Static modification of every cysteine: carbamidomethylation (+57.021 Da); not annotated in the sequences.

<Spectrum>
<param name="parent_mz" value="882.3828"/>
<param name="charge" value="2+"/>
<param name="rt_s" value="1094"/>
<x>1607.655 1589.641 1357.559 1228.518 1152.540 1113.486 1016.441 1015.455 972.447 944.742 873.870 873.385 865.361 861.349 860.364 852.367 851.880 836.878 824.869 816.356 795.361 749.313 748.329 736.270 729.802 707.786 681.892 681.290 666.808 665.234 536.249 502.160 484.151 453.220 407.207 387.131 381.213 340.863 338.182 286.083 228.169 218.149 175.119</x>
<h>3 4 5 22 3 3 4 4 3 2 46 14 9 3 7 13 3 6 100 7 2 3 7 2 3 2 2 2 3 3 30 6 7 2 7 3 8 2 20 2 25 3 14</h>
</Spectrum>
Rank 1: DGVCYHQRPDETMR (prob. 99%)
Modified residues: only the fixed ones | Chemical formula: C71H110N24O25S2 | Matched intensity: 65% | Bonds covered: 8 of 13 | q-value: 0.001 | Source protein: Transmembrane protein 190 (TMEM190, A0A3Q2HJ43) | Location: 64-77 | Taxon: Equus caballus | Stretches of unproven order: G2-C4, Y5-R8
Annotation:
ion	m/z
y1+	175.119
y3+	407.207
y4+	536.249
y10++	666.808
b12++	729.802
y6+	748.329
y13-NH3++	816.356
y13++	824.869
precursor-H2O++	873.385
precursor-NH3++	873.870
y8-NH3+	1015.455
b8+	1016.441
b9+	1113.486
b10+	1228.518
b11+	1357.559
b13+	1589.641

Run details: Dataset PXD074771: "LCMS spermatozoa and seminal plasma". Sampled organism(s): Equus caballus. Sample conditions: material: spermatozoa (semen pellet). Digest: trypsin. The measurements used Q Exactive HF as the mass spectrometer and HCD for fragmentation.